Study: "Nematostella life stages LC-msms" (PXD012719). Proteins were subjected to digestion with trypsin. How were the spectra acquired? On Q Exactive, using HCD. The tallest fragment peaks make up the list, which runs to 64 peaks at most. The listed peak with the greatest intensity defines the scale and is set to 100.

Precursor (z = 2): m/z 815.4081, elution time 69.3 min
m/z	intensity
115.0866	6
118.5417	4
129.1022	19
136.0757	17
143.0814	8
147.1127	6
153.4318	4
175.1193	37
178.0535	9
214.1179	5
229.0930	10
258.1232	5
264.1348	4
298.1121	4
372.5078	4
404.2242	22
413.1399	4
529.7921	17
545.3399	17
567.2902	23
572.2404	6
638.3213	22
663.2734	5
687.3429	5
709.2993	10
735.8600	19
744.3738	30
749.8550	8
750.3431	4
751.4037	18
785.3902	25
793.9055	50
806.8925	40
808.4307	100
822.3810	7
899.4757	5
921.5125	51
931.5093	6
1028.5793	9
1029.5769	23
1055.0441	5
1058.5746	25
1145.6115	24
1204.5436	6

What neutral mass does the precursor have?
With 1.00728 as the proton mass, (m/z − 1.00728) × 2 = 1628.802 Da.

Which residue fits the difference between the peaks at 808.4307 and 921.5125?
The spacing comes out at 113.0818. That corresponds to leucine or isoleucine (L/I), residue mass 113.0841.

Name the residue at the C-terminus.
Arginine, symbol R.

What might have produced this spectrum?
[+43.0058]-VNNNSHLGLAYTQR
ID confidence: probable, 90%

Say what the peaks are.
175.1193 → y1
404.2242 → y3
567.2902 → y4
638.3213 → y5
751.4037 → y6
808.4307 → y7
921.5125 → y8
1058.5746 → y9
529.7921 → y9(2+)
1145.6115 → y10
687.3429 → y12(2+)
744.3738 → y13(2+)
143.0814 → b1
572.2404 → b5
709.2993 → b6
822.3810 → b7
735.8600 → y13-NH3(2+)
115.0866 → a1
806.8925 → precursor-NH3(2+)
229.0930 → internal NN
136.0757 → imm. Y

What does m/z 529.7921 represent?
The signal at m/z 529.7921 is annotated y9(2+): the last 9 residues (HLGLAYTQR), charge 2+.

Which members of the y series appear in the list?
y1, y3, y4, y5, y6, y7, y8, y9, y10, y12 and y13.